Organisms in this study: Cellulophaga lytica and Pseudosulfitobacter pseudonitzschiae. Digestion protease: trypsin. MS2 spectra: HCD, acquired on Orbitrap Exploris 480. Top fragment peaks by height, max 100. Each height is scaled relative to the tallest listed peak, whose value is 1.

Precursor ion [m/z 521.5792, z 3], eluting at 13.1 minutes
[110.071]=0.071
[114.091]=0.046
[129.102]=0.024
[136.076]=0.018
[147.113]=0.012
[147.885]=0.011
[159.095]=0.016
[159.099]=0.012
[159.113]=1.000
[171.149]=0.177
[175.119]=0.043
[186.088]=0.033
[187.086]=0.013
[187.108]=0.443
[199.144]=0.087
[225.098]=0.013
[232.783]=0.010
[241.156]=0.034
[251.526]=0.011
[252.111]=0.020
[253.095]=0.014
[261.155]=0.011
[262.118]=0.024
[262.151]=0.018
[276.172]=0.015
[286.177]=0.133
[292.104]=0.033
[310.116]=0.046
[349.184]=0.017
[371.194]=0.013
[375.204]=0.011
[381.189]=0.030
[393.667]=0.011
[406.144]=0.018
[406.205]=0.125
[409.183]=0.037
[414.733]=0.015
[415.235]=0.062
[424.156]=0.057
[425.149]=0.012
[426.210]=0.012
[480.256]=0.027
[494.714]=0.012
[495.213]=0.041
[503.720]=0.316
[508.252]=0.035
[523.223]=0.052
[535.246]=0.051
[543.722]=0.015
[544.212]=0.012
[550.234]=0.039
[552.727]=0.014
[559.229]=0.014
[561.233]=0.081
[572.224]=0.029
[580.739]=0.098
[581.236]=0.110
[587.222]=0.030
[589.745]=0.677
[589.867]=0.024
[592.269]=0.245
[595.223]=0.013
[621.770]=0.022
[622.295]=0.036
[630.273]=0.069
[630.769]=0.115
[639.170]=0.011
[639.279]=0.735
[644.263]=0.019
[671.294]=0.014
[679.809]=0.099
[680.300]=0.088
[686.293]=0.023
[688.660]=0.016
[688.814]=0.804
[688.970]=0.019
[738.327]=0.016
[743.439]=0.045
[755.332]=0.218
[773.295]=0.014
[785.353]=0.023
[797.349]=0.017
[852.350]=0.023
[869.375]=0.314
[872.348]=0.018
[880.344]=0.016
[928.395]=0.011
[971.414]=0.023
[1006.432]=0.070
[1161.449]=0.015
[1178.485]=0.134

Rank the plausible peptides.
1. SVVVGDHNYGEGSSR - 99%

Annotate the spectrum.
175.119  y1
262.151  y2
349.184  y3
406.205  y4
535.246  y5
592.269  y6
755.332  y7
869.375  y8
1006.432  y9
503.720  y9²⁺
561.233  y10²⁺
1178.485  y11
589.745  y11²⁺
639.279  y12²⁺
688.814  y13²⁺
187.108  b2
286.177  b3
852.350  y8-NH3
494.714  y9-H2O²⁺
1161.449  y11-NH3
580.739  y11-H2O²⁺
581.236  y11-NH3²⁺
630.273  y12-H2O²⁺
630.769  y12-NH3²⁺
679.809  y13-H2O²⁺
680.300  y13-NH3²⁺
686.293  b14-NH3²⁺
159.113  a2
171.149  internal VV-CO
199.144  internal VV
225.098  internal DH-CO
252.111  internal HN
253.095  internal DH
310.116  internal GDH
371.194  internal VVGD
409.183  internal VGDH
424.156  internal GDHN
110.071  imm(H)
136.076  imm(Y)